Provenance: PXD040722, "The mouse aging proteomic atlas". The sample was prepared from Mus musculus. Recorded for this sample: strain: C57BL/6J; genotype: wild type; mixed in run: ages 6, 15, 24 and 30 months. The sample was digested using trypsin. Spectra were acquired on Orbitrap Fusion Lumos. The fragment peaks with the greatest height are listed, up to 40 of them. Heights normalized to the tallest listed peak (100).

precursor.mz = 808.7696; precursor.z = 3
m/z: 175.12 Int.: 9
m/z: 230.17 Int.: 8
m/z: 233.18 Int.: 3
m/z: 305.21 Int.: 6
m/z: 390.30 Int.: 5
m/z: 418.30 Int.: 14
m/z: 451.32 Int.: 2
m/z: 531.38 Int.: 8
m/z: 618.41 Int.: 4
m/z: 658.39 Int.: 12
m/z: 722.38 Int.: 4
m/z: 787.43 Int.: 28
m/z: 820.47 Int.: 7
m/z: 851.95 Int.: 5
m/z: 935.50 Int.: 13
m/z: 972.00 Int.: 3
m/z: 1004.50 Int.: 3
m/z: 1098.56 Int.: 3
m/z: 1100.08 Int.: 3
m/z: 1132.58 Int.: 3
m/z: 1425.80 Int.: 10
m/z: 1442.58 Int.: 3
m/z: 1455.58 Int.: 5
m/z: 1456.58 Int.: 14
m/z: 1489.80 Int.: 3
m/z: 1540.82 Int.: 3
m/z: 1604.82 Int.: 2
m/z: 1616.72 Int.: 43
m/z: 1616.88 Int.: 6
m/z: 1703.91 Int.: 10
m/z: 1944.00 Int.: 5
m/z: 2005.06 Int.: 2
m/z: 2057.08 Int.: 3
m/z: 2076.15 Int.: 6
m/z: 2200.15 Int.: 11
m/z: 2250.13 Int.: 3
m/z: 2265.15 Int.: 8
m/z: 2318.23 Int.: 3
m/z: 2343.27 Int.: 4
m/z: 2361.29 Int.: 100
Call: [TMTpro]-ILSSDDYGK[TMTpro]DLTSVM[Oxidation]R
Estimated probability: 0.99
Modified residues: a TMTpro tag on the N-terminus, a TMTpro tag on K9 and oxidation on M15
Intensity explained: 35%
Protein: Spectrin beta chain, non-erythrocytic 1 (Sptbn1, Q62261)
Protein positions: 660-675
Taxon: Mus musculus
Observed mass: 2423.287 Da
Peak identities:
m/z: 175.12 Int.: 9 (y1)
m/z: 230.17 Int.: 8 (n/a)
m/z: 233.18 Int.: 3 (n/a)
m/z: 305.21 Int.: 6 (whole tag)
m/z: 390.30 Int.: 5 (a1)
m/z: 418.30 Int.: 14 (b1)
m/z: 451.32 Int.: 2 (n/a)
m/z: 531.38 Int.: 8 (b2)
m/z: 618.41 Int.: 4 (b3)
m/z: 658.39 Int.: 12 (y6-CH4SO)
m/z: 722.38 Int.: 4 (y6)
m/z: 787.43 Int.: 28 (parent-CH4SO+++)
m/z: 820.47 Int.: 7 (b5)
m/z: 851.95 Int.: 5 (b10++)
m/z: 935.50 Int.: 13 (b6)
m/z: 972.00 Int.: 3 (n/a)
m/z: 1004.50 Int.: 3 (n/a)
m/z: 1098.56 Int.: 3 (b7)
m/z: 1100.08 Int.: 3 (n/a)
m/z: 1132.58 Int.: 3 (n/a)
m/z: 1425.80 Int.: 10 (y10-CH4SO)
m/z: 1442.58 Int.: 3 (n/a)
m/z: 1455.58 Int.: 5 (n/a)
m/z: 1456.58 Int.: 14 (n/a)
m/z: 1489.80 Int.: 3 (y10)
m/z: 1540.82 Int.: 3 (y11-CH4SO)
m/z: 1604.82 Int.: 2 (y11)
m/z: 1616.72 Int.: 43 (n/a)
m/z: 1616.88 Int.: 6 (n/a)
m/z: 1703.91 Int.: 10 (n/a)
m/z: 1944.00 Int.: 5 (n/a)
m/z: 2005.06 Int.: 2 (n/a)
m/z: 2057.08 Int.: 3 (n/a)
m/z: 2076.15 Int.: 6 (n/a)
m/z: 2200.15 Int.: 11 (n/a)
m/z: 2250.13 Int.: 3 (n/a)
m/z: 2265.15 Int.: 8 (n/a)
m/z: 2318.23 Int.: 3 (n/a)
m/z: 2343.27 Int.: 4 (n/a)
m/z: 2361.29 Int.: 100 (n/a)